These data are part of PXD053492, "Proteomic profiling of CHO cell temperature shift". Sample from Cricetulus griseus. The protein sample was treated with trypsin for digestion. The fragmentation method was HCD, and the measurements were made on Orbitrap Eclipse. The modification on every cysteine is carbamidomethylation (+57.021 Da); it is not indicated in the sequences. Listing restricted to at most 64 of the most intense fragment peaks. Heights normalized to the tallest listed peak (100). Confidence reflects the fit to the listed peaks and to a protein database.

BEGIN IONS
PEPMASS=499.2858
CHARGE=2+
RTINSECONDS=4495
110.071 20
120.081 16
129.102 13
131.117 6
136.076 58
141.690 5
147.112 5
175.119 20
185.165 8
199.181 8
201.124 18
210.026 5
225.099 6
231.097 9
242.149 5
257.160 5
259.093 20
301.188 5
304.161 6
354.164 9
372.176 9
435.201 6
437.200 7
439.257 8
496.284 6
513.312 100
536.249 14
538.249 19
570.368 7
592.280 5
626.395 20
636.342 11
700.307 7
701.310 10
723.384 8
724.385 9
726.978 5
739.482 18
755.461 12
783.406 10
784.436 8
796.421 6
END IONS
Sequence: EELIPQLR 98%
Chemical formula: C44H76N12O14 | Calculated mass: 996.5604 Da | Precursor error: -3.4 ppm | Matched intensity: 39% | Cleavages seen: 4 of 7 | Precursor neutral mass: 996.557 Da | Order not shown by the fragments: P5-L7
Identified fragments: [(175.119, "y1"), (513.312, "y4"), (257.160, "y4^2"), (626.395, "y5"), (739.482, "y6"), (259.093, "b2"), (372.176, "b3"), (496.284, "y4-NH3"), (354.164, "b3-H2O"), (231.097, "a2")]